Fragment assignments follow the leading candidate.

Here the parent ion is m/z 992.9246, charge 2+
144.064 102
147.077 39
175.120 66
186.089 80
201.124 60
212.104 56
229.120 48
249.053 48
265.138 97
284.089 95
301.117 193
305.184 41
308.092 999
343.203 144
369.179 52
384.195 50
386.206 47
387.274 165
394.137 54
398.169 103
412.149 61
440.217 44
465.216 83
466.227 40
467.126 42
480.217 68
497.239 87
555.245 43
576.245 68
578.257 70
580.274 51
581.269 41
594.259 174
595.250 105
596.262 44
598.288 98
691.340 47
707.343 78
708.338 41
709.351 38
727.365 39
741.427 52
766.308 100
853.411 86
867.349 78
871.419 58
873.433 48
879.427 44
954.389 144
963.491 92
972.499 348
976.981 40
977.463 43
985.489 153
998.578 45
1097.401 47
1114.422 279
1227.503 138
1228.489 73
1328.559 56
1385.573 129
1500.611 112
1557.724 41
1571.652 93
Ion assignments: 186.089 -> b2, 284.089 -> b3-NH3, 301.117 -> b3, 305.184 -> y3, 465.216 -> y4, 576.245 -> y5-H2O, 594.259 -> y5, 766.308 -> y7, 853.411 -> b9-H2O, 867.349 -> y8, 871.419 -> b9, 954.389 -> y9, 1097.401 -> y10-NH3, 1114.422 -> y10, 1227.503 -> y11, 1328.559 -> y12, 1385.573 -> y13, 1500.611 -> y14, 1571.652 -> y15
Candidate peptides:
1) GQDLADGTIC[Carbamidomethyl]STGDEC[Carbamidomethyl]ASK (0.99)
Mods: carbamidomethylation on C10 and carbamidomethylation on C16
Monoisotopic mass: 1983.8150 Da
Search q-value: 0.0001
Observed mass: 1983.835 Da
Residues whose order the peaks leave open: G1-Q2, G13-D14, A17-K19

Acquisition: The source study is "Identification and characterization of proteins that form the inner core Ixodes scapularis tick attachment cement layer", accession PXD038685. The study covers Ixodes scapularis and Oryctolagus cuniculus. Experimental condition: extract: urea protein extract, trypsin digest. Digestion protease: trypsin. The measurements were made on Q Exactive HF.